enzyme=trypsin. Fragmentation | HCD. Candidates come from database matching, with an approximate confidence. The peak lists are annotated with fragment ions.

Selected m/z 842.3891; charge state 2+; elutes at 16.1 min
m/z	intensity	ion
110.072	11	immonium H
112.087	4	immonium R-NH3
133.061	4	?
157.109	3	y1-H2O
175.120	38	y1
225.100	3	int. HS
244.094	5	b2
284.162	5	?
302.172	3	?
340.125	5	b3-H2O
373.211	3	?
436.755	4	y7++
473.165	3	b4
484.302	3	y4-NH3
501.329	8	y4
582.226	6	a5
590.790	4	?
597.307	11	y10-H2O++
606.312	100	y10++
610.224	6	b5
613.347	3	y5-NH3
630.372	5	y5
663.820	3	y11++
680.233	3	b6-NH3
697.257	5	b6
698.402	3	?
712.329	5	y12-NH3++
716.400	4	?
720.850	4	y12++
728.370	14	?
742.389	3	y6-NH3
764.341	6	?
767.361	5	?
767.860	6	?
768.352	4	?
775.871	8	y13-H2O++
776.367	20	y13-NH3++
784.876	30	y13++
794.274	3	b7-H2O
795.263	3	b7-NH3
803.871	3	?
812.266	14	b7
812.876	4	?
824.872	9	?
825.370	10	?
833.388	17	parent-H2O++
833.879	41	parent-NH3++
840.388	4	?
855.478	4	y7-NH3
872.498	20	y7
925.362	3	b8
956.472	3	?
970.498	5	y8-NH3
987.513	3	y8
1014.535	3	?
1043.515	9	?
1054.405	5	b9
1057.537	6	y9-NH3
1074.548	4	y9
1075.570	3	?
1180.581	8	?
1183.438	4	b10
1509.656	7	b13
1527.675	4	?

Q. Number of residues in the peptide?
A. 14 residues.

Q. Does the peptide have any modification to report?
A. None to report.

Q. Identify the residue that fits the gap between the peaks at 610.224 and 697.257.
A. A residue mass of 87.032, that of serine (S), matches the observed gap of 87.033.

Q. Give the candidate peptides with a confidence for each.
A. DQNDHSDLEEGIRR (prob. 0.99)

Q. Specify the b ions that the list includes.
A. b2, b4, b5, b6, b7, b8, b9, b10 and b13.